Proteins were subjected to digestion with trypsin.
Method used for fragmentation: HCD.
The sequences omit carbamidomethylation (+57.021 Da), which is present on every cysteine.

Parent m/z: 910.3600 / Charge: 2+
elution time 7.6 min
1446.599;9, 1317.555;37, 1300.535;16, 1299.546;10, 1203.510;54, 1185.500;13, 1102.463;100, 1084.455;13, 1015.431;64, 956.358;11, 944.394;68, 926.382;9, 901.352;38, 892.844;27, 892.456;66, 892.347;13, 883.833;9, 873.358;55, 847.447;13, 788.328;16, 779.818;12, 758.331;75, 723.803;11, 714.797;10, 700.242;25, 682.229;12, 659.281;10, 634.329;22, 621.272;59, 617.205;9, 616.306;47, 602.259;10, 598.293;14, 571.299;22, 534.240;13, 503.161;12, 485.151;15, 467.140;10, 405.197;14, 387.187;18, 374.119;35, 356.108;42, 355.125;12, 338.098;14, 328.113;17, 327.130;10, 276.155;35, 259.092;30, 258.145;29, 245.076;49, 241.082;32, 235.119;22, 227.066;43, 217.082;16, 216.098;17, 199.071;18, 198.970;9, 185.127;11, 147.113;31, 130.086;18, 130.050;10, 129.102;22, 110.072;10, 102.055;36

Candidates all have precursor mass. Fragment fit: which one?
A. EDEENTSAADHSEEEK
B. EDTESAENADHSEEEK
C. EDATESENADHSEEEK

A = EDEENTSAADHSEEEK. The counts of b and y ions that match are 21 for A, 10 for B and 10 for C.

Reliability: 0.99
Assigned peaks:
- 102.055: a1
- 110.072: imm. H
- 129.102: y1-H2O
- 130.086: y1-NH3
- 147.113: y1
- 216.098: internal-NT
- 217.082: a2
- 227.066: b2-H2O
- 241.082: internal-EE-H2O
- 245.076: b2
- 258.145: y2-H2O
- 259.092: internal-EE
- 276.155: y2
- 356.108: b3-H2O
- 374.119: b3
- 387.187: y3-H2O
- 405.197: y3
- 485.151: b4-H2O
- 503.161: b4
- 534.240: y4
- 602.259: y11++
- 617.205: b5
- 621.272: y5
- 659.281: y12++
- 700.242: b6-H2O
- 714.797: y13-H2O++
- 723.803: y13++
- 758.331: y6
- 788.328: y14++
- 873.358: y7
- 901.352: prec-H2O++
- 926.382: y8-H2O
- 944.394: y8
- 1015.431: y9
- 1084.455: y10-H2O
- 1102.463: y10
- 1185.500: y11-H2O
- 1203.510: y11
- 1299.546: y12-H2O
- 1300.535: y12-NH3
- 1317.555: y12
- 1446.599: y13